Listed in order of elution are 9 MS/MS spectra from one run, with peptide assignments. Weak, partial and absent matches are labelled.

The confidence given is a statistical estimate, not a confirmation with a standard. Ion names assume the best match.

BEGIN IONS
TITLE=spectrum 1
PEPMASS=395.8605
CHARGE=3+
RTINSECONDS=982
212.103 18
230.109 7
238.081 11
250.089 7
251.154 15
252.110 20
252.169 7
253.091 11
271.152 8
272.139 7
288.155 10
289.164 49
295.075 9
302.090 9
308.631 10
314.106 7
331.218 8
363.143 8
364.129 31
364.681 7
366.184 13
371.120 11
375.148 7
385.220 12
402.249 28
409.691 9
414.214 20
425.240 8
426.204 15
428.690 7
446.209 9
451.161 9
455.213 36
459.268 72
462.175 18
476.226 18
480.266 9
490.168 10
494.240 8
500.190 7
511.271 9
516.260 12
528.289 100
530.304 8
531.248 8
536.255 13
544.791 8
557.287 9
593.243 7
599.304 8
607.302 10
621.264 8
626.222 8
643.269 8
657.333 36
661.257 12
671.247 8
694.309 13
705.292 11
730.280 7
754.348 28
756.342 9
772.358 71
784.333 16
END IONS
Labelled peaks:
ion	m/z
y2	289.16
y3	402.25
y4	459.27
y5	528.29
y6	657.33
y7	772.36
y8++	455.21
b3	414.21
b7	784.33
y2-H2O	271.15
y2-NH3	272.14
y3-NH3	385.22
y7-H2O	754.35
y8-H2O++	446.21
int(DES(-h2o)G)	371.12
int(HDES(-h2o))	451.16
Candidate sequences:
* YLHDES(-h2o)GLNR (probable)
Calculated mass: 1184.5574 Da
Bond coverage: 7 of 9
Protein: Septin-2 (SEPTIN2, Q15019)
Location: 129-138
Residues whose order the peaks leave open: Y1-L2, N9-R10

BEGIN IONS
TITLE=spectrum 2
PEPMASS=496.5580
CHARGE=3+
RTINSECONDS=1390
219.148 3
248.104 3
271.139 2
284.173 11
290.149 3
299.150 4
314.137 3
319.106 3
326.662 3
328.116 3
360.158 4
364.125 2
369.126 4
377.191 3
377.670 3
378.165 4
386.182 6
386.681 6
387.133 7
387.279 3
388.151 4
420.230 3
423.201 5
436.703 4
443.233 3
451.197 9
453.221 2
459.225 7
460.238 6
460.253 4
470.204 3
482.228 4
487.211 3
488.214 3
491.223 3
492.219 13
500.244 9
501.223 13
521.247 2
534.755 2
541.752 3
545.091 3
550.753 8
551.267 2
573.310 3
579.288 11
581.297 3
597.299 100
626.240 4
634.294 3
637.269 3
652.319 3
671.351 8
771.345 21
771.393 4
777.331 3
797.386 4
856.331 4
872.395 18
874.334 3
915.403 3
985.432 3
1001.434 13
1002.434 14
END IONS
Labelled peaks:
ion	m/z
y2	284.17
y4	500.24
y5	597.30
y5++	299.15
y6	771.35
y6++	386.18
y7	872.40
y7++	436.70
y8	1001.43
y8++	501.22
y9++	550.75
b3	388.15
b4	487.21
y4-H2O	482.23
y5-H2O	579.29
y5-H2O++	290.15
y6-NH3++	377.67
y8-H2O++	492.22
y9-H2O++	541.75
a3	360.16
a4	459.23
int(PSE)	314.14
y6++ isotope	386.68
y8 isotope	1002.43
Candidate sequences:
* (pyro)-EEFVETC(pam)PSEHK (favoured)

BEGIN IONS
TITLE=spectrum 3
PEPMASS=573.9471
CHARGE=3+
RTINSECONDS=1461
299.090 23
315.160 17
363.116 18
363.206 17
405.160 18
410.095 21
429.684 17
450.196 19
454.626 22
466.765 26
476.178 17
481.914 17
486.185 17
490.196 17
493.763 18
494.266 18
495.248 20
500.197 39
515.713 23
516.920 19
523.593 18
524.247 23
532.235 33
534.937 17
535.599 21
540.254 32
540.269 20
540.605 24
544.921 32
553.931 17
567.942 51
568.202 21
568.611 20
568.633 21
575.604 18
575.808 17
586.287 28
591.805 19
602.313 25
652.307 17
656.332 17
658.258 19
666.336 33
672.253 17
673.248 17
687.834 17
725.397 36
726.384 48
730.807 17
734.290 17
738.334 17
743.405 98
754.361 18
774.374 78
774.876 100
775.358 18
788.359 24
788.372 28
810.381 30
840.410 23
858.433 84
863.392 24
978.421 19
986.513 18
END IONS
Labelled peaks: no assignments
Candidate sequences: unknown

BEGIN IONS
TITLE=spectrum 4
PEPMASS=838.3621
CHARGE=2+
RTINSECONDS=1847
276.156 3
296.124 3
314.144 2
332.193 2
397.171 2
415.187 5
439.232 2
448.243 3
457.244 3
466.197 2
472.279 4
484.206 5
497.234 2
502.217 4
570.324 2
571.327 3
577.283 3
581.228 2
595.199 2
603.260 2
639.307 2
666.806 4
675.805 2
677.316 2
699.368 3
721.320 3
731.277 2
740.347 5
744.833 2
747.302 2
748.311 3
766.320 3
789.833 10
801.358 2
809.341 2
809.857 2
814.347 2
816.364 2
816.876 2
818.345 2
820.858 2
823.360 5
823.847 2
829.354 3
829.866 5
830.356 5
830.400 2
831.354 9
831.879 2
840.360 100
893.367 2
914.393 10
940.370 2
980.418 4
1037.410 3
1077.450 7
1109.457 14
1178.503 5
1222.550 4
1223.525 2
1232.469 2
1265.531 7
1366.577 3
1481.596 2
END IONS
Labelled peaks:
ion	m/z
y2	276.16
y4	472.28
y9	940.37
y10	1037.41
y17++	809.86
b6	497.23
b8	639.31
prec-H2O++	829.35
Candidate sequences:
* GEPAAAAAPEAGASPVEK plus an iron(III) ion in place of three protons (+52.911 Da), site not determined (uncertain)

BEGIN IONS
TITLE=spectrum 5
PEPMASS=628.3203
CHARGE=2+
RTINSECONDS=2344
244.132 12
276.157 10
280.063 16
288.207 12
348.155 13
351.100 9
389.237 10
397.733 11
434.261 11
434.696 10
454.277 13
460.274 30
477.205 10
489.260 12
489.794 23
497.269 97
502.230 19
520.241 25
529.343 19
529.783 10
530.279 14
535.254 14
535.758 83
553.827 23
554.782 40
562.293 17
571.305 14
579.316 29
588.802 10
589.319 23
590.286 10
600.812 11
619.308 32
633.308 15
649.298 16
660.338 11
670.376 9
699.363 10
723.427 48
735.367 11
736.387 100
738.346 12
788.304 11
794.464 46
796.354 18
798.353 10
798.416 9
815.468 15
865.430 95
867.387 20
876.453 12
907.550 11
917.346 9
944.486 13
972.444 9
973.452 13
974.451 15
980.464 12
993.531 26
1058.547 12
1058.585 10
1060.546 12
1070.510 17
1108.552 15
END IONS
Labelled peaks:
ion	m/z
y2	276.16
y3	389.24
y4	460.27
y5	589.32
y6	736.39
y7	865.43
y8	993.53
y8++	497.27
y9	1108.55
y9++	554.78
b4	520.24
b6	796.35
b7	867.39
b8	980.46
y5-H2O	571.31
b4-H2O	502.23
b5-H2O	649.30
prec-H2O++	619.31
int(DK)	244.13
int(FQ(deam)A)	348.16
Candidate sequences:
* FDKEFQ(deam)ALEK (secure)
Calculated mass: 1254.6132 Da
Bond coverage: 8 of 9
Protein: Nucleosome assembly protein 1-like 5 (NAP1L5, Q96NT1)
Location: 98-107
Residues whose order the peaks leave open: E9-K10

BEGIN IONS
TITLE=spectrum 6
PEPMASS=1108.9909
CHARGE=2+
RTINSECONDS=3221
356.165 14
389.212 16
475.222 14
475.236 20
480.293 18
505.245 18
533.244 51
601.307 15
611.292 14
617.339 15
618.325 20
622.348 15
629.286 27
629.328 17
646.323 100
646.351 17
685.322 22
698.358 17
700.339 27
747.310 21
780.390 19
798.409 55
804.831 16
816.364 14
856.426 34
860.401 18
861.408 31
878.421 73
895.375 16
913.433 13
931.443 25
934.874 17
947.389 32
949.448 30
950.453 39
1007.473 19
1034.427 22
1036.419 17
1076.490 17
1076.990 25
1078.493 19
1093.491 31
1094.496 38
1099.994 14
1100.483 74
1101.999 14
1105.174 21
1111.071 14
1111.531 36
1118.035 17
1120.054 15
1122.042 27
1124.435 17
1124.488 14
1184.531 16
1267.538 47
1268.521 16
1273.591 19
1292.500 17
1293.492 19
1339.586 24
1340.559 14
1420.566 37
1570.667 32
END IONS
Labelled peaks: no assignments
Candidate sequences: unidentified

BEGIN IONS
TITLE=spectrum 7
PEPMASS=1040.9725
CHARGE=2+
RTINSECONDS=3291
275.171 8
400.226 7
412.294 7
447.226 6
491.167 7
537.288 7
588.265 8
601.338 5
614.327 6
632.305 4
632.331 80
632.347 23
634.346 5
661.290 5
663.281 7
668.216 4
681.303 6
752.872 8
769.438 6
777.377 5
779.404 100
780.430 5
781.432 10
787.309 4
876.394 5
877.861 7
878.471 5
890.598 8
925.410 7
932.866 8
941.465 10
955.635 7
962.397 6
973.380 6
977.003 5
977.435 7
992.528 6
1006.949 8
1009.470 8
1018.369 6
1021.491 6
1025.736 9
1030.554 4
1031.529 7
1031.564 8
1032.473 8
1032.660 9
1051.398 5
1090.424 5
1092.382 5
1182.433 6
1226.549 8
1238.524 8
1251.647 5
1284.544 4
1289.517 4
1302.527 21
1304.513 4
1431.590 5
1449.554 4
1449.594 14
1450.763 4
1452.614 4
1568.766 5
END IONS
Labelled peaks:
ion	m/z
y6	632.33
y7	779.40
y8	878.47
y9	992.53
y15++	876.39
b6	681.30
b11	1302.53
b12	1449.59
y6-H2O	614.33
b6-H2O	663.28
b11-H2O	1284.54
b12-H2O	1431.59
prec-NH3++	1032.47
Candidate sequences:
* ITDFGM(ox)C(triox)KENVFPGTTTR (uncertain)

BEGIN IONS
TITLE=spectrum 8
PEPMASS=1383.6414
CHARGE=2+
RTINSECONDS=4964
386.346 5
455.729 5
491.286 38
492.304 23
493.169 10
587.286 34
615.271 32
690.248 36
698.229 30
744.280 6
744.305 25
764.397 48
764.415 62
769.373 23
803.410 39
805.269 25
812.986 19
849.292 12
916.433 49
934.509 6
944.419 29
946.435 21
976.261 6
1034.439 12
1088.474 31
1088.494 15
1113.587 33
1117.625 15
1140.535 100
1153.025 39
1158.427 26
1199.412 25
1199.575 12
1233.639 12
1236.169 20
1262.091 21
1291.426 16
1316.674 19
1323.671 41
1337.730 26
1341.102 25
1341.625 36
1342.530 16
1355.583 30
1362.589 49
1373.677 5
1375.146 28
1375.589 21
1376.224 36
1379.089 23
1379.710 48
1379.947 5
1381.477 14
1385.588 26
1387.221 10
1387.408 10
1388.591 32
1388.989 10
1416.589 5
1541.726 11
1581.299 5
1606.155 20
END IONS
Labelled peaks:
ion	m/z
y5	491.29
y7	764.40
y22++	1140.54
y25++	1262.09
b6	615.27
b7	744.31
b9	944.42
b11	1088.47
a9	916.43
Candidate sequences:
* LEGDAEESLGSPSDPSFSPVSWSISGK with an M+1 precursor (favoured)

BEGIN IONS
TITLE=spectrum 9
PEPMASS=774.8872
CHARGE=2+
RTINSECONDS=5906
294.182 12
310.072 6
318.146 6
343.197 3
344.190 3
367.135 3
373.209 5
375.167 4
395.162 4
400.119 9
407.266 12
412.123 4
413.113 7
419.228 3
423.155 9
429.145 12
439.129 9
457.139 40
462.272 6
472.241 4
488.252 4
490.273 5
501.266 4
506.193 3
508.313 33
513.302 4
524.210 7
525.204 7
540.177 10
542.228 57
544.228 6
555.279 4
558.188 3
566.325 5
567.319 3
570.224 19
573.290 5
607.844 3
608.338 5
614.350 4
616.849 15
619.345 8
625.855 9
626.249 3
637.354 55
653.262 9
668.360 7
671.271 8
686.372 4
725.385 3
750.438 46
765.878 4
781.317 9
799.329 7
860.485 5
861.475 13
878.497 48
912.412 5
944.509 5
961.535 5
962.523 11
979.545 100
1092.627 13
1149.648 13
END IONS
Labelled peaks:
ion	m/z
y2	294.18
y3	407.27
y4	508.31
y5	637.35
y6	750.44
y7	878.50
y8	979.55
y8++	490.27
y9	1092.63
y10	1149.65
y11++	625.86
b3	400.12
b4	457.14
b5	570.22
b6	671.27
b7	799.33
b8	912.41
y5-H2O	619.35
y7-H2O	860.49
y7-NH3	861.48
y8-H2O	961.54
y8-NH3	962.52
y10-H2O++	566.33
y11-H2O++	616.85
b4-H2O	439.13
b6-H2O	653.26
b7-H2O	781.32
a4	429.15
a5	542.23
prec-H2O++	765.88
int(C(triox)TG)	310.07
int(LTQ)	343.20
int(TGLT)	373.21
int(C(triox)TGL)	423.16
int(TQIE)	472.24
Candidate sequences:
* FC(triox)TGLTQIETLFK (probable)
Calculated mass: 1547.7541 Da
Bond coverage: 10 of 12
Protein: Creatine kinase B-type (CKB, P12277)
Location: 253-265
Residues whose order the peaks leave open: F1-C2, F12-K13

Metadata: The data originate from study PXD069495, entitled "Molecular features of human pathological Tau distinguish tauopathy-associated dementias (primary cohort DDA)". The specimen is from Homo sapiens. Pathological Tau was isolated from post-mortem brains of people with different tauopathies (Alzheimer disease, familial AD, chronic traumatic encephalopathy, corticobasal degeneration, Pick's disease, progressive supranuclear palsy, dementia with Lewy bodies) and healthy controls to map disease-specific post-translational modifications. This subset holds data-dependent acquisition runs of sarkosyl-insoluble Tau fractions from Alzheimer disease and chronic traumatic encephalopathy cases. Sample details: material: cerebral cortex; clinical group: chronic traumatic encephalopathy; extract: sarkosyl-insoluble fraction. For digestion, trypsin was used. Recorded on timsTOF Pro.